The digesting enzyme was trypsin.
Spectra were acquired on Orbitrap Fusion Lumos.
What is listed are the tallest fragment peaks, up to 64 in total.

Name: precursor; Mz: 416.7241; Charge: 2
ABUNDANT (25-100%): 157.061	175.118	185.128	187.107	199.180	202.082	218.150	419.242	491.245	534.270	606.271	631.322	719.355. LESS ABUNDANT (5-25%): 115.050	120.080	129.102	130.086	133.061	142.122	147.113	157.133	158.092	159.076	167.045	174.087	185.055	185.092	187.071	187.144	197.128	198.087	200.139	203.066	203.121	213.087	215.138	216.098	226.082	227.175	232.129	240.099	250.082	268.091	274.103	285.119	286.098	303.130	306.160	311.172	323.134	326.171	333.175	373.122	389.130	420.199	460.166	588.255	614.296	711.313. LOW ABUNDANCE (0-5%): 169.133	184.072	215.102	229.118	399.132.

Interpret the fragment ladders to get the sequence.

Given a precursor m/z of 416.7241 and a charge of 2+, the neutral mass equals 831.434 Da.

The y series goes from the C-terminus, and its starting value is water plus a proton (19.018):
y1 147.113: +128.095 = K
y2 218.150: +71.037 = A
y3 333.175: +115.025 = D
y5 491.245: +158.070 = possibly A + S, or G + T (order not shown)
y6 606.271: +115.026 = D
y7 719.355: +113.084 = L/I
Gap from the last y ion to MH+: 113.09 = L/I

Together the steps give LLD(158.070 Da)DAK, with each open stretch written as its mass. L = Leu or Ile.

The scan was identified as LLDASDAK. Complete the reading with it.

The gap of 158.070 is AS, calculated 158.069.
The whole peptide comes to 831.434 Da, against 831.434 measured.

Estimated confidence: 99%
Peak annotations: y1-H2O at 129.102 | y1-NH3 at 130.086 | y1 at 147.113 | a2 at 199.180 | y2-H2O at 200.139 | y2 at 218.150 | b2 at 227.175 | internal DAS at 274.103 | y3 at 333.175 | internal DASD at 389.130 | y5 at 491.245 | y6 at 606.271 | y7 at 719.355